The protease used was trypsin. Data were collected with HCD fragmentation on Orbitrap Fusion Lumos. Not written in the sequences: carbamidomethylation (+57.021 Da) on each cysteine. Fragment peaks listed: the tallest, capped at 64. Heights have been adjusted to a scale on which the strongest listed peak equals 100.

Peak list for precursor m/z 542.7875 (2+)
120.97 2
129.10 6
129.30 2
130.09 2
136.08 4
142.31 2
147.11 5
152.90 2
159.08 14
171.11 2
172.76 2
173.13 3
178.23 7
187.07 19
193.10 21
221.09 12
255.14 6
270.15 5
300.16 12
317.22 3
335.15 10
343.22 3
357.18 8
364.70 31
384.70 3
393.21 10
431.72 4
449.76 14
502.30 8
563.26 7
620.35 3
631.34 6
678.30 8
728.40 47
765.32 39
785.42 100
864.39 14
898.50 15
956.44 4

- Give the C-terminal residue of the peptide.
  K, lysine.

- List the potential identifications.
  DALGPEGQGIK
Confidence: 0.99

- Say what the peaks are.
  147.11 y1 +K; 317.22 y3 +GI; 502.30 y5 +GQ; 631.34 y6 +E; 728.40 y7 +P; 364.70 y7++; 785.42 y8 +G; 393.21 y8++; 898.50 y9 +L; 449.76 y9++; 187.07 b2 +DA; 300.16 b3 +L; 357.18 b4 +G; 129.10 y1-H2O; 130.09 y1-NH3; 384.70 y8-NH3++; 159.08 a2; 171.11 int. LG

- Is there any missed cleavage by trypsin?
  Count: 0.